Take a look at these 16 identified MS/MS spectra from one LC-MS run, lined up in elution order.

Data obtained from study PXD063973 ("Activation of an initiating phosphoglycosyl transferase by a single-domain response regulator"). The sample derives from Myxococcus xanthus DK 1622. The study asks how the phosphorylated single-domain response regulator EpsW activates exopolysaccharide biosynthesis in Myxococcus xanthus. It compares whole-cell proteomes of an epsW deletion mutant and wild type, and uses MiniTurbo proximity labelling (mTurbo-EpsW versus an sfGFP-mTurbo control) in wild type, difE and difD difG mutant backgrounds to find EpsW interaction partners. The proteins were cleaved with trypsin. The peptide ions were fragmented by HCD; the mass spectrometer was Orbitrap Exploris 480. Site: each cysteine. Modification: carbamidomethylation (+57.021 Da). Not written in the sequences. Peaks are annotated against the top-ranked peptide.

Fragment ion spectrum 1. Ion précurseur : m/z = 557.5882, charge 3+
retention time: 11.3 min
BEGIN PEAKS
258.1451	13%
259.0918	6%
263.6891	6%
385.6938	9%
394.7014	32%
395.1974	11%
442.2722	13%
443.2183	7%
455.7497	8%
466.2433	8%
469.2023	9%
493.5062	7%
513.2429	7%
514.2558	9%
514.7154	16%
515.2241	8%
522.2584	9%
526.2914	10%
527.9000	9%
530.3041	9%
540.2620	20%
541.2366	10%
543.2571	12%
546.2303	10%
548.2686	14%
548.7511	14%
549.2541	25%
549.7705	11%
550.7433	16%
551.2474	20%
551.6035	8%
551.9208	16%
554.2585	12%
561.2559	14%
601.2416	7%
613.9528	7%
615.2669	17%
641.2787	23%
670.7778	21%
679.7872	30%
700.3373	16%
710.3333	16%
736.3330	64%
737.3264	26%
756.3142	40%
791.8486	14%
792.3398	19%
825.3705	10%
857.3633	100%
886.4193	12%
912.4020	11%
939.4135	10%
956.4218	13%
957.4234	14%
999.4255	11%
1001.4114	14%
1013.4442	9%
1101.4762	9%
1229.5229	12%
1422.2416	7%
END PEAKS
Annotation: y2-H2O = 258.1451, y9 2+ = 550.7433, y9 2+ isotope = 551.2474, y10 2+ = 615.2669, y11-H2O 2+ = 670.7778, y11 2+ = 679.7872, y12 2+ = 736.3330, y13-NH3 2+ = 791.8486, y6 = 825.3705, y7 = 912.4020, y8 = 999.4255, y10 = 1229.5229
Interpretation: AQIEETSSDYDREK
Assignment confidence: near certain, 99%
Molecular formula: C68H107N19O30; Precursor mass error: -0.2 ppm; Order not shown by the fragments: A1-Q2, D9-K14
Likely co-fragmented peptide: TGVTDSDYTR, charge 2, m/z 557.75; its peaks: y4 = 554.2585, y6 = 756.3142, y7 = 857.3633, y8 = 956.4218, y9 = 1013.4442

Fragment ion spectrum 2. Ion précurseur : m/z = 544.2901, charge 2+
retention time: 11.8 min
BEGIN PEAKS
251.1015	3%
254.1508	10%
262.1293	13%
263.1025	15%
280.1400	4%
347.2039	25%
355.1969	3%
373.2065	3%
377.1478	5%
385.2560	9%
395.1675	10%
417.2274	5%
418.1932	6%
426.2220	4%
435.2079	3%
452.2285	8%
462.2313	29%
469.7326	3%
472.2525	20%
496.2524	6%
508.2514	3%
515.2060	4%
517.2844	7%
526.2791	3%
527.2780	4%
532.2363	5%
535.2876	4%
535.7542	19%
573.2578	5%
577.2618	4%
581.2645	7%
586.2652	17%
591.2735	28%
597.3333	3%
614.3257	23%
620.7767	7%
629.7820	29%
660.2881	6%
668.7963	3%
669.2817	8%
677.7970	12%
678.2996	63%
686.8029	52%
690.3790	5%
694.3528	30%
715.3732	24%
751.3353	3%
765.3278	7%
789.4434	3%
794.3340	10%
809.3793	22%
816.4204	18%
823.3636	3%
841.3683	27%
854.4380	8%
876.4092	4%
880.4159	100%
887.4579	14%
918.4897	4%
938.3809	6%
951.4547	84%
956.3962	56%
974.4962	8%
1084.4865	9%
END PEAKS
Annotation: b3-H2O = 254.1508, b4-H2O = 355.1969, b4 = 373.2065, y4 = 472.2525, b6-H2O = 527.2780, prec-H2O 2+ = 535.2876, y6 = 614.3257, y7 = 715.3732, y8 = 816.4204, y9 = 887.4579, y10 = 974.4962
Interpretation: LSATTAAPAER
Assignment confidence: very likely, 90%
Molecular formula: C45H78N14O17; Precursor mass error: -1.2 ppm; Order not shown by the fragments: P8-R11
Likely co-fragmented peptide: HAADLENYR, charge 2, m/z 544.76; its peaks: b3 = 280.1400, b4 = 395.1675, y3 = 452.2285, b5 = 508.2514, y4 = 581.2645, y5 = 694.3528, b7 = 751.3353, y6 = 809.3793, y7 = 880.4159, y8 = 951.4547

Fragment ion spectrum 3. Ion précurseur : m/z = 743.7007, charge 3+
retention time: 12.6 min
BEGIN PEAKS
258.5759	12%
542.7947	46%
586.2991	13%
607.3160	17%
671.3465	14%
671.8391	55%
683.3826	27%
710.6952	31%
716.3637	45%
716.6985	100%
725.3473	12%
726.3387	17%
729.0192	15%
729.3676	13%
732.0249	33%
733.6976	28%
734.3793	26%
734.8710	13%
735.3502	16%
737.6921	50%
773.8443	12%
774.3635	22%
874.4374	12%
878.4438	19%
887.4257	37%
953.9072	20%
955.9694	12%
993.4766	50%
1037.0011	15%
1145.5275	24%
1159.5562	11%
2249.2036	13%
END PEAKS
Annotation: y11 2+ = 542.7947, y12 2+ = 607.3160, y13 2+ = 671.8391, y7 = 683.3826, prec-H2O 3+ = 737.6921, b9 = 887.4257, b19 2+ = 955.9694, y20 2+ = 993.4766
Interpretation: SRGSSPSLDEETGSRPAPVSGR
Assignment confidence: very likely, 90%
Molecular formula: C89H149N31O36; Precursor mass error: +1.0 ppm; Order not shown by the fragments: S1-R2, G3-D9, T12-R15, P16-V19, S20-R22

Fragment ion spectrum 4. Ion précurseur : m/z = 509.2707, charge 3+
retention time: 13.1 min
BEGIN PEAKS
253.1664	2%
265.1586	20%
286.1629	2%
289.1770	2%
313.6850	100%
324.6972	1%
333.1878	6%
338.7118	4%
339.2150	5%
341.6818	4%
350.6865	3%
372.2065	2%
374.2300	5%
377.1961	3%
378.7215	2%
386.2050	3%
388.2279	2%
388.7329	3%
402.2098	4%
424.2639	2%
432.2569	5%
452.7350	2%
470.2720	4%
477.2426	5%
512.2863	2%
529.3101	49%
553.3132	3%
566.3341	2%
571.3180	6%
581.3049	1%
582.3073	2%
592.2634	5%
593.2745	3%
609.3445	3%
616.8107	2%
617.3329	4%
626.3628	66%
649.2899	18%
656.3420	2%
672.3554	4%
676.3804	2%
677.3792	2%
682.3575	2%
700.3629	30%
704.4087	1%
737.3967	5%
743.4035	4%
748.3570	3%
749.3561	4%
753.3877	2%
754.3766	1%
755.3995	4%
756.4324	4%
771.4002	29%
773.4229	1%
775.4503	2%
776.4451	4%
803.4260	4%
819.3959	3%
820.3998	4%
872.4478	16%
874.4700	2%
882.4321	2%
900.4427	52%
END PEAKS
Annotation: b2-NH3 = 253.1664, y5 2+ = 265.1586, b5 2+ = 286.1629, y6 2+ = 313.6850, y3 = 333.1878, b6-H2O 2+ = 341.6818, b6 2+ = 350.6865, b7-H2O 2+ = 377.1961, b7 2+ = 386.2050, y4 = 432.2569, b4 = 470.2720, y5-NH3 = 512.2863, y5 = 529.3101, b5-H2O = 553.3132, b5 = 571.3180, y6 = 626.3628, b6-H2O = 682.3575, b6 = 700.3629, y7-H2O = 737.3967, a7 = 743.4035, b7-H2O = 753.3877, b7-NH3 = 754.3766, y7 = 755.3995, b7 = 771.4002, a8 = 872.4478, b8-H2O = 882.4321, b8 = 900.4427
Interpretation: LREATEAEPPVSAR
Assignment confidence: near certain, 99%
Molecular formula: C64H108N20O23; Precursor mass error: +0.4 ppm; Order not shown by the fragments: L1-A4, S12-R14

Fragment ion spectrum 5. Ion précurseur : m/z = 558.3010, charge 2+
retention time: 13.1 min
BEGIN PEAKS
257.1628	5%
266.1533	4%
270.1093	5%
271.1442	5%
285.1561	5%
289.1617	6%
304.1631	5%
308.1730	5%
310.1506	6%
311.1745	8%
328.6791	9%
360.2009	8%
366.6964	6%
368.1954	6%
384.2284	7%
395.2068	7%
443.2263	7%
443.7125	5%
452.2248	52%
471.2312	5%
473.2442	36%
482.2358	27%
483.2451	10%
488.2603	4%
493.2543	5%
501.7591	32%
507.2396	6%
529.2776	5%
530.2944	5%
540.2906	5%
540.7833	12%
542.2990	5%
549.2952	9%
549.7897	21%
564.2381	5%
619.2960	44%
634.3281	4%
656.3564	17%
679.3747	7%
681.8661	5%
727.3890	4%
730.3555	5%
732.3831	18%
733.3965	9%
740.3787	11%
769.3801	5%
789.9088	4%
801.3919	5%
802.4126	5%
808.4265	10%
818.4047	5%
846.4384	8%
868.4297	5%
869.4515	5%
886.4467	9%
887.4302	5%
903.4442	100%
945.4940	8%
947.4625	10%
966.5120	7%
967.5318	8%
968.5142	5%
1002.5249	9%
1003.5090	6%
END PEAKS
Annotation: int GNL = 285.1561, y5 2+ = 310.1506, y6 2+ = 366.6964, b4 = 384.2284, y3 = 395.2068, y8-H2O 2+ = 443.2263, y8-NH3 2+ = 443.7125, y8 2+ = 452.2248, y4 = 482.2358, y9-NH3 2+ = 493.2543, y9 2+ = 501.7591, prec-H2O 2+ = 549.2952, prec-NH3 2+ = 549.7897, y5 = 619.2960, y6 = 732.3831, y7 = 846.4384, y8 = 903.4442, y9 = 1002.5249
Interpretation: LVGNLHSGYR
Assignment confidence: near certain, 99%
Molecular formula: C49H78N16O14; Precursor mass error: -0.8 ppm; Order not shown by the fragments: G8-R10

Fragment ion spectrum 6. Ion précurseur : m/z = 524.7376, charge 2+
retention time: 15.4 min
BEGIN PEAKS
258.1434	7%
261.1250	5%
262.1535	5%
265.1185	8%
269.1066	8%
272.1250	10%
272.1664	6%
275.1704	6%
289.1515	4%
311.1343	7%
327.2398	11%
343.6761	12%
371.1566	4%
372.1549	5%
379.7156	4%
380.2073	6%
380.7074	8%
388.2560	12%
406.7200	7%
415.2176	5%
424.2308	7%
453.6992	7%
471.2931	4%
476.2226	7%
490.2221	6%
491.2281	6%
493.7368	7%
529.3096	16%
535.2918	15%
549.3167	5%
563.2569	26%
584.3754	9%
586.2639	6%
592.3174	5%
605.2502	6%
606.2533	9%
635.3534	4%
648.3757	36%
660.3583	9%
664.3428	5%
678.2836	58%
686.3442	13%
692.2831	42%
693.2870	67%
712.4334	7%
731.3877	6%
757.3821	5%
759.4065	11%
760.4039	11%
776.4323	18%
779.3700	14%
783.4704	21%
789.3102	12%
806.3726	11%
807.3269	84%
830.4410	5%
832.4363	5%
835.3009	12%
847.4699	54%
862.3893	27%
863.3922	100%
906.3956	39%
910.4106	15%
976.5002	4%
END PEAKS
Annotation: y7 2+ = 453.6992, y3 = 476.2226, y4 = 563.2569, y5 = 678.2836, y6-H2O = 789.3102, y6 = 807.3269, y7 = 906.3956
Interpretation: AAVEDSWDR
Assignment confidence: near certain, 99%
Molecular formula: C44H65N13O17; Precursor mass error: -1.4 ppm; Order not shown by the fragments: W7-R9
Likely co-fragmented peptide: AEAQLM[+15.9949]LQK, charge 2, m/z 524.28; its peaks: b3 = 272.1250, y2 = 275.1704, y3 = 388.2560, y4 = 535.2918, y5 = 648.3757, y6 = 776.4323, y7 = 847.4699

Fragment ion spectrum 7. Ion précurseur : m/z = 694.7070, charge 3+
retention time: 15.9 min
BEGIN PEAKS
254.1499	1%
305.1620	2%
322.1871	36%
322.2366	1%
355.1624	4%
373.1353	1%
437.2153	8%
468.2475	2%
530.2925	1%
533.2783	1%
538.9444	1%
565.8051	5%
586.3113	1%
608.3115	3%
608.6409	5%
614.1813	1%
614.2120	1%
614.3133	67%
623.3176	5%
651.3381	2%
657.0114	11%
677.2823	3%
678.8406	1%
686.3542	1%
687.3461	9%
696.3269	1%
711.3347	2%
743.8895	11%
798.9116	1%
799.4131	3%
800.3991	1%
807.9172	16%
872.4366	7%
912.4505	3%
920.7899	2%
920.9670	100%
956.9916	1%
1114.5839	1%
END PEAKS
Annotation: int PEQ = 355.1624, b8-NH3 2+ = 468.2475, y11 2+ = 565.8051, y12-H2O 2+ = 614.3133, y12 2+ = 623.3176, y18 3+ = 657.0114, y13-NH3 2+ = 678.8406, y13 2+ = 687.3461, int PEQLQD = 711.3347, y14 2+ = 743.8895, y15-H2O 2+ = 798.9116, y15 2+ = 807.9172, y16 2+ = 872.4366, y17-NH3 2+ = 912.4505, y17 2+ = 920.9670
Interpretation: IKPEQLQDASAVAAQSNRR
Assignment confidence: very likely, 90%
Molecular formula: C86H148N30O30; Precursor mass error: +0.7 ppm; Order not shown by the fragments: A9-R19

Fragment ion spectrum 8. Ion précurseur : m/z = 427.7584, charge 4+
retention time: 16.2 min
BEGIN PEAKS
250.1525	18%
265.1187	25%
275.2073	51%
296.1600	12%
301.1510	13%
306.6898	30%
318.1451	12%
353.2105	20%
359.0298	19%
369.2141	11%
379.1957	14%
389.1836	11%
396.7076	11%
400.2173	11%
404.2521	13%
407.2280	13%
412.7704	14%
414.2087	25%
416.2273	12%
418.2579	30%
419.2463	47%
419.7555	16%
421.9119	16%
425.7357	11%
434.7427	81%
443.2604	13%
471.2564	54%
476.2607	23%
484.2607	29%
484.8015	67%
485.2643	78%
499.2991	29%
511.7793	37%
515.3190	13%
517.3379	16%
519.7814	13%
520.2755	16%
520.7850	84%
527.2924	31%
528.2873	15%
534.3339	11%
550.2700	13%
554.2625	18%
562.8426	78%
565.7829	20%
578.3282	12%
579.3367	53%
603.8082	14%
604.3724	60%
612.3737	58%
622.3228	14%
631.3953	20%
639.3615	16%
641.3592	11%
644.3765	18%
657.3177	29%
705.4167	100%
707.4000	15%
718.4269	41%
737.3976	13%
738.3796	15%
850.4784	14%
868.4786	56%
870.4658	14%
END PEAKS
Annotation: y2 = 275.2073, b3 = 301.1510, b4 = 400.2173, y7-NH3 2+ = 404.2521, y7 2+ = 412.7704, a5 = 443.2604, b5 = 471.2564, y9 2+ = 484.8015, y10 2+ = 534.3339, y11 2+ = 562.8426, b7 = 641.3592
Interpretation: GKDVAIGVSGHSVIIKK
Assignment confidence: near certain, 99%
Molecular formula: C76H134N22O22; Precursor mass error: +0.1 ppm; Order not shown by the fragments: G1-D3, S9-G10, H11-I15

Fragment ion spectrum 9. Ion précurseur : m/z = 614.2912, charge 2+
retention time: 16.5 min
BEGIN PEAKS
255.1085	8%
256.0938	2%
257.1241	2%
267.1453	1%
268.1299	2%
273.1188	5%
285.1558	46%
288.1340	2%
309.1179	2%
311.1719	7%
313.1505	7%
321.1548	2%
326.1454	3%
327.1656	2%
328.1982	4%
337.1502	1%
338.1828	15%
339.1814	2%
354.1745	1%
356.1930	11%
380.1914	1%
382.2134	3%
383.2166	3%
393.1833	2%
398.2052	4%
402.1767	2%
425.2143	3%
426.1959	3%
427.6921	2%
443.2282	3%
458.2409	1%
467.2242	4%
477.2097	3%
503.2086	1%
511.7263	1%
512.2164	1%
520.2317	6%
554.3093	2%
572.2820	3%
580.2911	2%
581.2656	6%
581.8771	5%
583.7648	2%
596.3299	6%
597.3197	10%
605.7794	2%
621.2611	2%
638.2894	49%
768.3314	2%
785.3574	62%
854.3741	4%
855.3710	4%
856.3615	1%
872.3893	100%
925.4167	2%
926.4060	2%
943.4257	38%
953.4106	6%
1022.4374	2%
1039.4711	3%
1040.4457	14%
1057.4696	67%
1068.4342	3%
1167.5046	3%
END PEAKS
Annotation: int NAS-H2O = 255.1085, b3-H2O = 267.1453, b3-NH3 = 268.1299, int NAS = 273.1188, b3 = 285.1558, y2-NH3 = 321.1548, a4 = 328.1982, y2 = 338.1828, b4 = 356.1930, y6 2+ = 393.1833, b5-H2O = 425.2143, b5-NH3 = 426.1959, y7-H2O 2+ = 427.6921, b5 = 443.2282, y3 = 467.2242, y9-H2O 2+ = 520.2317, b6-H2O = 572.2820, y4 = 581.2656, prec-NH3 2+ = 605.7794, y5-NH3 = 621.2611, y5 = 638.2894, y6-NH3 = 768.3314, y6 = 785.3574, y7-H2O = 854.3741, y7-NH3 = 855.3710, y7 = 872.3893, y8-H2O = 925.4167, y8-NH3 = 926.4060, y8 = 943.4257, y9-NH3 = 1040.4457, y9 = 1057.4696
Interpretation: AVNASFGNEYR
Assignment confidence: near certain, 99%
Molecular formula: C53H78N16O18; Precursor mass error: -0.1 ppm; Order not shown by the fragments: A1-V2, Y10-R11

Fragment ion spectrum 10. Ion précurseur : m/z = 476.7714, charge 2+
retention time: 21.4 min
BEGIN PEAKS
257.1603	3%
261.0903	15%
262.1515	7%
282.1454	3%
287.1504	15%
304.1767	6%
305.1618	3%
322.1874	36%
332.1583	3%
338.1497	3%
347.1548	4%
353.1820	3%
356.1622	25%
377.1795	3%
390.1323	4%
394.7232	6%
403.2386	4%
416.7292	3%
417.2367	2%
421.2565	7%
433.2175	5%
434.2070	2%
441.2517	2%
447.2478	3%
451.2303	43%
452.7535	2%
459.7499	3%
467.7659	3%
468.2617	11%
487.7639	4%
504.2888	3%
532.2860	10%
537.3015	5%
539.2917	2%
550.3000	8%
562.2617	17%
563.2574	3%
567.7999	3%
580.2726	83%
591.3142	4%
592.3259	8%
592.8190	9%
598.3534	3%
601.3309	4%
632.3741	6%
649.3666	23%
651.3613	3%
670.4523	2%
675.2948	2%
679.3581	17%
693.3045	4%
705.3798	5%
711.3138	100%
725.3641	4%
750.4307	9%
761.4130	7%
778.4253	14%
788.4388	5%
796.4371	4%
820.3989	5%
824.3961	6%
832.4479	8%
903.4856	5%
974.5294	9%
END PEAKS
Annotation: y2-NH3 = 257.1603, b2-NH3 = 287.1504, b2 = 304.1767, y6-NH3 2+ = 394.7232, y3 = 421.2565, prec-H2O 2+ = 467.7659, prec-NH3 2+ = 468.2617, b4 = 532.2860, y4 = 550.3000, y5 = 649.3666, a5 = 651.3613, b5 = 679.3581, a6 = 750.4307, b6 = 778.4253, y6-NH3 = 788.4388
Interpretation: FRVEFVR
Assignment confidence: near certain, 99%
Molecular formula: C45H69N13O10; Precursor mass error: -0.8 ppm; Order not shown by the fragments: F1-R2
Likely co-fragmented peptide: LLQVAAAESELRK, charge 3, m/z 476.61; its peaks: y5 = 632.3741, y6 = 761.4130, y7 = 832.4479, y8 = 903.4856, y9 = 974.5294

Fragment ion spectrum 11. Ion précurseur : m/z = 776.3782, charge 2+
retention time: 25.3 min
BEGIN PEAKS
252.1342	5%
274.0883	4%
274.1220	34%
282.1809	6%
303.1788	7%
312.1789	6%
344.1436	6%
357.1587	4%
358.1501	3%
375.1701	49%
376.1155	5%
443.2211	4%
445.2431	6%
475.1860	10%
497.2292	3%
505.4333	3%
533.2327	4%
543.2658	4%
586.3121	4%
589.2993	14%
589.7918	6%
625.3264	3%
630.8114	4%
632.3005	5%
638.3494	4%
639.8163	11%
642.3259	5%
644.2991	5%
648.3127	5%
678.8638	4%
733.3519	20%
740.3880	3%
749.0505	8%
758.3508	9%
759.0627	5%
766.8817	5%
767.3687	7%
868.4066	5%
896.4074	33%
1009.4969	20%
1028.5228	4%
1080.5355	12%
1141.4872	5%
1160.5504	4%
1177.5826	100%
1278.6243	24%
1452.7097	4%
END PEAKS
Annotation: b2 = 274.1220, int PAL = 282.1809, y3 = 303.1788, b3-H2O = 357.1587, b3 = 375.1701, int PALY = 445.2431, y5 = 533.2327, b5 = 543.2658, y11 2+ = 589.2993, y12-H2O 2+ = 630.8114, y6 = 632.3005, y12 2+ = 639.8163, y7 = 733.3519, prec-H2O 2+ = 767.3687, y8 = 896.4074, y9 = 1009.4969, y10 = 1080.5355, y11-NH3 = 1160.5504, y11 = 1177.5826, y12 = 1278.6243
Interpretation: CLTPALYTVDDAGR
Assignment confidence: near certain, 99%
Molecular formula: C66H106N18O23S; Precursor mass error: +1.3 ppm; Order not shown by the fragments: C1-L2, A12-R14

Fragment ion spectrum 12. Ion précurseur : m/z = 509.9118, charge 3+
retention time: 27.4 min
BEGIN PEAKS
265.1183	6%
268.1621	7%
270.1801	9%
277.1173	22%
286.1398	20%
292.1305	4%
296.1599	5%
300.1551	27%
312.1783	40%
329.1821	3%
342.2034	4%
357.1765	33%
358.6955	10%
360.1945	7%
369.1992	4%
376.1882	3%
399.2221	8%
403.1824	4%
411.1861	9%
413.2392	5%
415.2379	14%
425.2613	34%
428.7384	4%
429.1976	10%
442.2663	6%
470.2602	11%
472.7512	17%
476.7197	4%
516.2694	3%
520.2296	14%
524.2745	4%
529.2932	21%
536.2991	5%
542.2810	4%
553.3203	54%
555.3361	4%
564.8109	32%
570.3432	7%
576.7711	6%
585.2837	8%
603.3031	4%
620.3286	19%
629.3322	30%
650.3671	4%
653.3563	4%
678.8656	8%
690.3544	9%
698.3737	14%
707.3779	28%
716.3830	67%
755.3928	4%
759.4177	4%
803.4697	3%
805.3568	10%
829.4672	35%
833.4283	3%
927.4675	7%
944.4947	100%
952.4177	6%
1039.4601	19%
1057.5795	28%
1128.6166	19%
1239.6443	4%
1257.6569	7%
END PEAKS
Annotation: b2 = 277.1173, y3 = 369.1992, b3 = 376.1882, y7 2+ = 403.1824, y8 2+ = 476.7197, y4 = 516.2694, y9 2+ = 520.2296, y10 2+ = 576.7711, y5-H2O = 585.2837, y5 = 603.3031, y7 = 805.3568, y8 = 952.4177, y9 = 1039.4601
Interpretation: FEVISFDSSFHGR
Assignment confidence: very likely, 90%
Molecular formula: C70H98N18O21; Precursor mass error: -1.2 ppm; Order not shown by the fragments: F1-E2, D7-S8, H11-R13
Likely co-fragmented peptide: LGVEAIDLYQIHR, charge 3, m/z 509.62; its peaks: b3 = 270.1801, y2 = 312.1783, b4 = 399.2221, y3 = 425.2613, b5 = 470.2602, y4 = 553.3203, b7 = 698.3737, y5 = 716.3830, y6 = 829.4672, y7 = 944.4947, y8 = 1057.5795, y9 = 1128.6166, y10 = 1257.6569

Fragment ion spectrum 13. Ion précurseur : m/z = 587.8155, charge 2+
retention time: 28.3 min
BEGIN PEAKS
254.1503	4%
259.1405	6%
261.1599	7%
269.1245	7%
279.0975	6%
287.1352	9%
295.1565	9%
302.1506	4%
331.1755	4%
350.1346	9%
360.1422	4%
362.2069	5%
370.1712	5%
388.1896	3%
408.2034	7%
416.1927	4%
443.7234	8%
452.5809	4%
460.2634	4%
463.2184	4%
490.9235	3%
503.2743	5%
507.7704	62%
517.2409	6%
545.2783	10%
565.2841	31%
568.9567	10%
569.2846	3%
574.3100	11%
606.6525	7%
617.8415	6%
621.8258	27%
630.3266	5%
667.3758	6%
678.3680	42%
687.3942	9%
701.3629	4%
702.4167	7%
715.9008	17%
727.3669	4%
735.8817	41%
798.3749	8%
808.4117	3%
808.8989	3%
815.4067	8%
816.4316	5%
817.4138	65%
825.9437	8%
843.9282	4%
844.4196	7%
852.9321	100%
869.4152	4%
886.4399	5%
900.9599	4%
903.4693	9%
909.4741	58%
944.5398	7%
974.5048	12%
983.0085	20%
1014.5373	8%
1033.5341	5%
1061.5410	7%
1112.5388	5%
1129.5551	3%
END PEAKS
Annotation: b3-H2O = 254.1503, y8-NH3 2+ = 443.7234, y4 = 503.2743, y5 = 574.3100, y6 = 687.3942, y7 = 816.4316, y8-NH3 = 886.4399, y8 = 903.4693, y9 = 974.5048, y10 = 1061.5410
Interpretation: LSASELAAWAR
Assignment confidence: very likely, 90%
Molecular formula: C52H83N15O16; Precursor mass error: +1.9 ppm; Order not shown by the fragments: A8-R11
Likely co-fragmented peptide: TGGATFLAYDLIDKAPEERER, charge 4, m/z 588.80; its peaks: b4 = 287.1352, y3 = 460.2634, y6 = 815.4067, y8 = 1014.5373, y9 = 1129.5551

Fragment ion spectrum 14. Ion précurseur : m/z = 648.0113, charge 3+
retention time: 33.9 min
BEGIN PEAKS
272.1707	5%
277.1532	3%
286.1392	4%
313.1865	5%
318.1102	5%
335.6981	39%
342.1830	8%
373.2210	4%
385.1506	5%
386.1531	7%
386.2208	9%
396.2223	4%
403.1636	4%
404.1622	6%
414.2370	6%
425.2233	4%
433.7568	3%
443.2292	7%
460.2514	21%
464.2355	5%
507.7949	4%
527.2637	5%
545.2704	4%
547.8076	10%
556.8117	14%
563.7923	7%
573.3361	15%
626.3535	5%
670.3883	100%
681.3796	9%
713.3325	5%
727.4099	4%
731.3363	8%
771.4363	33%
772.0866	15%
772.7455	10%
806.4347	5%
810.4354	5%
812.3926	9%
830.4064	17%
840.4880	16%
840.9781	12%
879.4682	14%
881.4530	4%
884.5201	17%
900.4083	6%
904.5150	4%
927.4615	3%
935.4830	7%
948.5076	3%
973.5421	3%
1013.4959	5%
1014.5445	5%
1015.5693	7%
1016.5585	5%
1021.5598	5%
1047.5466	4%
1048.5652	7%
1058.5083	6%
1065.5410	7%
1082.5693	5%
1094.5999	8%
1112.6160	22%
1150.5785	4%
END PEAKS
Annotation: y2 = 272.1707, int GEV = 286.1392, b3 = 313.1865, int MGE = 318.1102, y6 2+ = 335.6981, int PML = 342.1830, y3 = 373.2210, y7 2+ = 386.2208, b4-H2O = 396.2223, b4 = 414.2370, y8-H2O 2+ = 433.7568, y4-NH3 = 443.2292, y4 = 460.2514, b5-H2O = 527.2637, b5 = 545.2704, y10-H2O 2+ = 547.8076, y10 2+ = 556.8117, y5 = 573.3361, y6 = 670.3883, b7-H2O = 713.3325, b7 = 731.3363, y7 = 771.4363, b8-H2O = 812.3926, b8 = 830.4064, y8 = 884.5201, b9 = 927.4615, y9 = 1015.5693, b10 = 1058.5083, y10-H2O = 1094.5999, y10 = 1112.6160
Interpretation: ALQTMGEVPMLTPLSTPR
Assignment confidence: near certain, 99%
Molecular formula: C84H144N22O26S2; Precursor mass error: +2.9 ppm; Order not shown by the fragments: A1-Q3, G6-E7, P17-R18

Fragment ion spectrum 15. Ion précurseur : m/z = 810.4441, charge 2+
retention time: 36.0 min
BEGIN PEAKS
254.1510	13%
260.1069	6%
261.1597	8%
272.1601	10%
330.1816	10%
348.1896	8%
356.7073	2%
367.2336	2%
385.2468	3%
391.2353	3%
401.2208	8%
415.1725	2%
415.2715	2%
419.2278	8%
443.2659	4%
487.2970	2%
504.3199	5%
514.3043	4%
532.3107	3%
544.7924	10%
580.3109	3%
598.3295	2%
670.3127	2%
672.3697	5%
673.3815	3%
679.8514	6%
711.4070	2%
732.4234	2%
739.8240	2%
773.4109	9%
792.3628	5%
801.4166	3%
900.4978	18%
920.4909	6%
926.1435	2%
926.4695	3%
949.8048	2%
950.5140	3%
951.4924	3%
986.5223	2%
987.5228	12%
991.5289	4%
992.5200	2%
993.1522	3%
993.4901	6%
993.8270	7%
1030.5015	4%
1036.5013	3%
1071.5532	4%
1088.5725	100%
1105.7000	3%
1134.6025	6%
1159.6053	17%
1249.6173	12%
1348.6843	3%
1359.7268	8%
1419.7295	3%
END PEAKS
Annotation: int SLA-H2O = 254.1510, b2 = 261.1597, int SLA = 272.1601, b3-H2O = 330.1816, b3 = 348.1896, int LSLA = 385.2468, b4-H2O = 443.2659, a5 = 504.3199, b5-H2O = 514.3043, b5 = 532.3107, y10 2+ = 544.7924, y11 2+ = 580.3109, y6 = 672.3697, y7 = 773.4109, y8 = 920.4909, y9 = 991.5289, y10-NH3 = 1071.5532, y10 = 1088.5725, y11 = 1159.6053, y13 = 1359.7268
Interpretation: FLSLAPAFTPELASR
Assignment confidence: near certain, 99%
Molecular formula: C76H118N18O21; Precursor mass error: +1.1 ppm; Order not shown by the fragments: F1-L2, P10-R15

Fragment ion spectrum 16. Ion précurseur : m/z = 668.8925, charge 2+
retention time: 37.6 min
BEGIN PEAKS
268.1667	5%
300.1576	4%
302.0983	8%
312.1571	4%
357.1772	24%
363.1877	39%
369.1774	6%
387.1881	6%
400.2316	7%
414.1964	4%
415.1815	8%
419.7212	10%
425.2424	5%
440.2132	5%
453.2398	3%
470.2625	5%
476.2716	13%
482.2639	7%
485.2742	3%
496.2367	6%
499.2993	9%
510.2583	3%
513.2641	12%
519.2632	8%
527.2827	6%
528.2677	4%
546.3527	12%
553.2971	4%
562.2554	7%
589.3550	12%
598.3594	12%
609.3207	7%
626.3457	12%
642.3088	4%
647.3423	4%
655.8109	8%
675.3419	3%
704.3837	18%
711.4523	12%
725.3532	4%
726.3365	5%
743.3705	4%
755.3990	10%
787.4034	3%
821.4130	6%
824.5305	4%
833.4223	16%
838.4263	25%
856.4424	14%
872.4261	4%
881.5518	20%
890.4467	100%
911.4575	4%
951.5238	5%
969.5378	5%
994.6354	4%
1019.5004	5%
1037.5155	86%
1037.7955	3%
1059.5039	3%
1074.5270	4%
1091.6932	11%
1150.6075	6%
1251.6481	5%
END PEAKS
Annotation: y4 = 400.2316, y5-NH3 = 482.2639, y5 = 499.2993, y11 2+ = 546.3527, y6 = 598.3594, y7 = 711.4523, y8 = 824.5305, y9 = 881.5518, y10 = 994.6354, y11 = 1091.6932
Interpretation: MNPLGLLVVGAPR
Assignment confidence: very likely, 90%
Molecular formula: C60H105N17O15S; Precursor mass error: +0.6 ppm; Order not shown by the fragments: M1-N2, G10-R13